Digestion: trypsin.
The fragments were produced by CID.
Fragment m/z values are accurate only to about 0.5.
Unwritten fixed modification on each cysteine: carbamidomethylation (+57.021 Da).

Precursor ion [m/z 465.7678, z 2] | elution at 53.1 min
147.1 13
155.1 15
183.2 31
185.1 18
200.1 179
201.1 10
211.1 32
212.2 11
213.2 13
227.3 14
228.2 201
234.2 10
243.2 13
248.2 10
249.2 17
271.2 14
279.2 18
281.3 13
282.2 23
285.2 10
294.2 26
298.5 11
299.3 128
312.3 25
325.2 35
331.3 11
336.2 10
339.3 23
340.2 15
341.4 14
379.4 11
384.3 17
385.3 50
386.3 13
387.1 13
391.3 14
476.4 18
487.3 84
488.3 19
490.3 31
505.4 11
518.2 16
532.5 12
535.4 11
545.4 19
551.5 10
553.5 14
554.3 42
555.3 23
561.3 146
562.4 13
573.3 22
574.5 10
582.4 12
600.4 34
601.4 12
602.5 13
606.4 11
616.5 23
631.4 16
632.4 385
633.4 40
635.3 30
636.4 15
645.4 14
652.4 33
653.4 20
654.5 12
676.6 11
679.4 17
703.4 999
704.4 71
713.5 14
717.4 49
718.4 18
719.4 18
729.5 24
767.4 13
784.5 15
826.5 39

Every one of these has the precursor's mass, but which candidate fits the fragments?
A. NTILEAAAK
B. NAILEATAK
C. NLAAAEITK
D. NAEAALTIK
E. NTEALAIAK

Answer: C, NLAAAEITK. b and y ions matched to peaks: 4 for A, 5 for B, 10 for C, 5 for D and 6 for E.

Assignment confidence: 98%
Fragment ions: 200.1: a2+; 211.1: b2-NH3+; 228.2: b2+; 282.2: b3-NH3+; 299.3: b3+; 490.3: y4+; 561.3: y5+; 562.4: y5+ M+1; 632.4: y6+; 633.4: y6+ M+1; 703.4: y7+; 704.4: y7+ M+1